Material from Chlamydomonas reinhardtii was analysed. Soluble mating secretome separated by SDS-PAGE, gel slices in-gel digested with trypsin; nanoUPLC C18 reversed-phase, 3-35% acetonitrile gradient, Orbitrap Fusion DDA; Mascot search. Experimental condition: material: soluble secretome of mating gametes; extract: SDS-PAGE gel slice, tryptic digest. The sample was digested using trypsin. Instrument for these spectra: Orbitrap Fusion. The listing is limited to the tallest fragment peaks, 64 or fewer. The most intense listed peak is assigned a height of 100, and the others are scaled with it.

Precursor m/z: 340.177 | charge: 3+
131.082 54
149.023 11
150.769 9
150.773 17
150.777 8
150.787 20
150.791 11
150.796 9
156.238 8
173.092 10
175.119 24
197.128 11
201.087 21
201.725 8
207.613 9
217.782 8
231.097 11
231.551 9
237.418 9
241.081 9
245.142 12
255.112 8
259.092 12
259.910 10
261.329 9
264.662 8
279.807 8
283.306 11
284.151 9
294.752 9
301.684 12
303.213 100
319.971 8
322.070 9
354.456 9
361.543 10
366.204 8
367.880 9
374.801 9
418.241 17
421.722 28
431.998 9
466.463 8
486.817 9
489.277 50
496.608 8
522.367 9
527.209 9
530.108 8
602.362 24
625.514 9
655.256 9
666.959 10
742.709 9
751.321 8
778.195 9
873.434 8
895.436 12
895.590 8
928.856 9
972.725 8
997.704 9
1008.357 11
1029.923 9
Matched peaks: 175.12 y_1; 303.21 y_2; 418.24 y_3; 489.28 y_4; 245.14 y_4++; 602.36 y_5; 301.68 y_5++; 366.20 y_6++; 421.72 y_7-H2O++; 131.08 a_2
Call: SAEEIADKR
Match confidence: high, 99%
Modified residues: none; Molecular formula: C41H71N13O17; Calculated monoisotopic mass: 1017.5091 Da; Share of listed intensity explained: 38%; Bond coverage: 6 of 8; Protein match: N-carbamyl-L-amino acid amidohydrolase (CHLRE_06g276700v5, A0A2K3DNP5); Taxon: Chlamydomonas reinhardtii